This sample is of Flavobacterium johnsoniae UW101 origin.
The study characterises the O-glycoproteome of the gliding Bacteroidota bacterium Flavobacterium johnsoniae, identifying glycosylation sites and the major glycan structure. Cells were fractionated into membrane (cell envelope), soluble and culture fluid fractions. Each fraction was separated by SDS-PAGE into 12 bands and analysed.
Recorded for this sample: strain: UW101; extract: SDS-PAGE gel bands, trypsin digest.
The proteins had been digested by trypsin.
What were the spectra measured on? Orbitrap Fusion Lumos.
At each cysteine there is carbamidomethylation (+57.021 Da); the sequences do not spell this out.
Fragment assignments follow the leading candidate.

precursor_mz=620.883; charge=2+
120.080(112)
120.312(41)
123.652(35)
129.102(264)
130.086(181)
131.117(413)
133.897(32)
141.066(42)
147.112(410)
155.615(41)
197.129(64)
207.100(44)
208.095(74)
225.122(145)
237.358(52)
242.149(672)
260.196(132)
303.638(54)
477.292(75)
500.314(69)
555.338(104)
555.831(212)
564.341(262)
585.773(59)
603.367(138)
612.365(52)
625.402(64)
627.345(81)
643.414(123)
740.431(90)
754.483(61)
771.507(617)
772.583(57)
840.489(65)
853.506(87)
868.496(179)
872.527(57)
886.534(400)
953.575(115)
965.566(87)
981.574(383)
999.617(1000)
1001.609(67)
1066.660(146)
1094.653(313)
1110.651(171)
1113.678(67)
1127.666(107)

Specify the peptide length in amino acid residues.
Number of residues: 10.

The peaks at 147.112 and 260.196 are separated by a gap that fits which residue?
Subtraction gives 113.084, which matches the residue mass of leucine or isoleucine (L/I) (113.084).

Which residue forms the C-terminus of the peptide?
Lysine (K)

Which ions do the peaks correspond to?
147.112 y1 +K, 260.196 y2 +L, 771.507 y6, 886.534 y7 +D, 999.617 y8 +L, 500.314 y8(2+), 1127.666 y9 +Q, 564.341 y9(2+), 242.149 b2 +LQ, 981.574 b8, 1094.653 b9 +L, 129.102 y1-H2O, 130.086 y1-NH3, 754.483 y6-NH3, 1110.651 y9-NH3, 555.338 y9-H2O(2+), 555.831 y9-NH3(2+), 225.122 b2-NH3, 953.575 a8, 1066.660 a9, 612.365 prec-NH3(2+)

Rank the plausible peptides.
LQLDLRELLK
Confidence in the match: almost certain, 99%

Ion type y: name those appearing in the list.
y1, y2, y6, y7, y8 and y9.